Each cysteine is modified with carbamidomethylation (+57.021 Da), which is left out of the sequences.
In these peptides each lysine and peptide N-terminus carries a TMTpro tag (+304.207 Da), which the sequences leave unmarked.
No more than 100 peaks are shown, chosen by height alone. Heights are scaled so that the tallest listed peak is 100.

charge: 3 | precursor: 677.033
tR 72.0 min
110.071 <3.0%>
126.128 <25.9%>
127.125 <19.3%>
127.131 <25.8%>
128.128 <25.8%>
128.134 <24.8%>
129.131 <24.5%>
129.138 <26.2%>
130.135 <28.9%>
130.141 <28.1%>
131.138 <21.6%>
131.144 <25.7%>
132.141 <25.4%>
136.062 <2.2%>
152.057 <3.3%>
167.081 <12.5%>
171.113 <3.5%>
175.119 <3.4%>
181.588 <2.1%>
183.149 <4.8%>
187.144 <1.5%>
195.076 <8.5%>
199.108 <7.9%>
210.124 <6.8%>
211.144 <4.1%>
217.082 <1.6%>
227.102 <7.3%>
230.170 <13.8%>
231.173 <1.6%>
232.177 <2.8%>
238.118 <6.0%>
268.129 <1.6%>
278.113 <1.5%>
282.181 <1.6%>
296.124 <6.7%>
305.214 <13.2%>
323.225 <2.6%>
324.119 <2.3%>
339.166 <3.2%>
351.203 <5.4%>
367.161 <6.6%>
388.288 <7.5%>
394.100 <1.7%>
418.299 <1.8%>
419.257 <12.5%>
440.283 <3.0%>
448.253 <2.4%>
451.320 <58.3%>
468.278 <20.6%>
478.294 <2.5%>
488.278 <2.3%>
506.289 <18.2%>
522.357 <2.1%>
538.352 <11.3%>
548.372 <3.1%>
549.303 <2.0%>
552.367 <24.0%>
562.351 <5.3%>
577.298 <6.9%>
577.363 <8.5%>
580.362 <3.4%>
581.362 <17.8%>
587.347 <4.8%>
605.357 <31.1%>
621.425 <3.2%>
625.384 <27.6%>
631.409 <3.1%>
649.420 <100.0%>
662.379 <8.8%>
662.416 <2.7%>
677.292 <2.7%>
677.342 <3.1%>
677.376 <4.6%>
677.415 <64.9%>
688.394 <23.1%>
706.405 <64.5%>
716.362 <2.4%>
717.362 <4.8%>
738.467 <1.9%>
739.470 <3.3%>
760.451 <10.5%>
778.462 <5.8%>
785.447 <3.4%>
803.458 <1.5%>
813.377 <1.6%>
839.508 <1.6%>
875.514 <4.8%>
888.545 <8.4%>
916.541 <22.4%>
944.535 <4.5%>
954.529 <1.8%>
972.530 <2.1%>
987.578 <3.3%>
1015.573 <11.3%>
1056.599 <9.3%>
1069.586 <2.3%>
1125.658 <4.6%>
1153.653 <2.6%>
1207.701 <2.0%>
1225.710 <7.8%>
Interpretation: NSVTPLAS(ph)PEPTK (confidence 99%)
Mods: phosphorylation on S8 | Formula: C74[13C]14H148N17[15N]4O30P | Calculated mass: 2028.0790 Da | Matched intensity: 71% | Bond coverage: 12 of 12 | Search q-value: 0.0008 | Protein: 6-phosphofructo-2-kinase/fructose-2, 6-biphosphatase 3 splice variant 2 (Pfkfb3, A7UAK5) | Residues: 489-501 | Taxon: Mus musculus
Peak identities:
  126.128 tag reporter
  127.125 tag reporter
  127.131 tag reporter
  128.128 tag reporter
  128.134 tag reporter
  129.131 tag reporter
  129.138 tag reporter
  130.135 tag reporter
  130.141 tag reporter
  131.138 tag reporter
  131.144 tag reporter
  132.141 tag reporter
  171.113 internal-TP-CO
  183.149 internal-PL-CO
  199.108 internal-TP
  211.144 internal-PL
  227.102 internal-PE
  282.181 internal-PLA
  305.214 intact tag
  394.100 internal-S(ph)PE
  419.257 b1
  451.320 y1
  478.294 a2
  488.278 b2-H2O
  506.289 b2
  552.367 y2
  577.363 a3
  587.347 b3-H2O
  605.357 b3
  631.409 y3-H2O
  649.420 y3
  688.394 b4-H2O
  706.405 b4
  760.451 y4-H2O
  778.462 y4
  785.447 b5-H2O
  803.458 b5
  875.514 y5
  888.545 a6
  916.541 b6
  944.535 y6-H3PO4
  987.578 b7
  1015.573 y7-H3PO4
  1056.599 b8-H3PO4
  1153.653 b9-H3PO4
  1225.710 y9-H3PO4

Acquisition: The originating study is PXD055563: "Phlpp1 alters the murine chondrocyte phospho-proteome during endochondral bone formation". The sample is from Mus musculus. The sample: material: chondrocytes; extract: phosphopeptide enriched (Fe-NTA); fraction: 09. Protease: trypsin. Instrument = Orbitrap Fusion Lumos.